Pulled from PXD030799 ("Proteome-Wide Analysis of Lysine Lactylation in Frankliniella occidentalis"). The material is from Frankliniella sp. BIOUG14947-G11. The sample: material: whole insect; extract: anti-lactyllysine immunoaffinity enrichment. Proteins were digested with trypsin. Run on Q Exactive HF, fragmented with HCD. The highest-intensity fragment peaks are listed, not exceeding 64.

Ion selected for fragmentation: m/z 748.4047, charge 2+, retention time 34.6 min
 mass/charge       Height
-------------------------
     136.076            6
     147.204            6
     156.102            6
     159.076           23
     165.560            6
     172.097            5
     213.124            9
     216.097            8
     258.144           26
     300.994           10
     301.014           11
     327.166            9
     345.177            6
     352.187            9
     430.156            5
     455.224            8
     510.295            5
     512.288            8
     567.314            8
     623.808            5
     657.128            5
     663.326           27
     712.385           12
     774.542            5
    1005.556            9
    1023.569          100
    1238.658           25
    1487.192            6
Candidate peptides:
* SAVSQPTITTYK[Lactyl]K, 90%
Mass error: +1.3 ppm | Explained intensity: 69% | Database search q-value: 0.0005
Fragment assignments: 136.076 = immonium Y, 159.076 = b2, 216.097 = int SQ, 258.144 = b3, 327.166 = b4-H2O, 345.177 = b4, 455.224 = b5-H2O, 510.295 = y3, 512.288 = y8²⁺, 567.314 = y9-H2O²⁺, 712.385 = y5, 1005.556 = y8-H2O, 1023.569 = y8, 1238.658 = y10